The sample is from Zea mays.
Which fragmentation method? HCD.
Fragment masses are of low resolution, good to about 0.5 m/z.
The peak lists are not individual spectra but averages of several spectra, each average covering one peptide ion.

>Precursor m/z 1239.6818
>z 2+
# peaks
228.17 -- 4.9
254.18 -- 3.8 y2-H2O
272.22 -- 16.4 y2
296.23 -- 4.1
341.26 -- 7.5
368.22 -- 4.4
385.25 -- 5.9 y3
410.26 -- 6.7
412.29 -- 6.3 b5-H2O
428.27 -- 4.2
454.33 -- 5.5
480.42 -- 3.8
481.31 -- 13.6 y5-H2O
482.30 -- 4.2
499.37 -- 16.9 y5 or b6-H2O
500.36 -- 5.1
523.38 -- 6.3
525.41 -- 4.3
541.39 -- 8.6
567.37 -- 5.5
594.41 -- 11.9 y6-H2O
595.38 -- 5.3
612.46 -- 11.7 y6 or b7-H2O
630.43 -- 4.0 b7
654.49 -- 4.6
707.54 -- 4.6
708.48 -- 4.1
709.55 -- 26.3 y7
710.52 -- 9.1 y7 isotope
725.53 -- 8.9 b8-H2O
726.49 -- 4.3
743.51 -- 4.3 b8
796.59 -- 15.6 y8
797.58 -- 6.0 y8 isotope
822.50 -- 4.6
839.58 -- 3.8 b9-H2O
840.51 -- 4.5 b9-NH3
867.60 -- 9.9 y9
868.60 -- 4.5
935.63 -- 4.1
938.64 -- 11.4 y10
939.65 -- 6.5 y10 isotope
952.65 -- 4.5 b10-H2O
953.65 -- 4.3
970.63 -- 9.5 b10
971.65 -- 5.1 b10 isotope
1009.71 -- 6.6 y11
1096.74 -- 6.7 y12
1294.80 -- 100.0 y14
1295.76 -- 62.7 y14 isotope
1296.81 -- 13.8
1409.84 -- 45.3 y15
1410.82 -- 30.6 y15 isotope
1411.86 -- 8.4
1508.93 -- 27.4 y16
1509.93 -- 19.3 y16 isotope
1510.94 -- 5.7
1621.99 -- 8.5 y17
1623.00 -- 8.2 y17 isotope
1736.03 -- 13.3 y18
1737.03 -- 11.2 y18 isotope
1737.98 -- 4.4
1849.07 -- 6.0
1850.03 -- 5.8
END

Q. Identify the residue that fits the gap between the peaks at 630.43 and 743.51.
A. Taking the difference yields 113.08, in agreement with leucine or isoleucine (L/I), residue mass 113.08.

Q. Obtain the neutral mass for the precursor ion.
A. Using (m/z − 1.00728) × 2, the mass is 2477.349 Da.

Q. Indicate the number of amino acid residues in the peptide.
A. The peptide has 26 residues.

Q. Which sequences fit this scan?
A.
1. ASGTLSLLNLVDPTSAAASPIGGIPR (very strong, 99%)

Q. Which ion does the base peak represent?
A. The peak at m/z 1294.80 belongs to y14, i.e. the last 14 residues (PTSAAASPIGGIPR), charge 1+.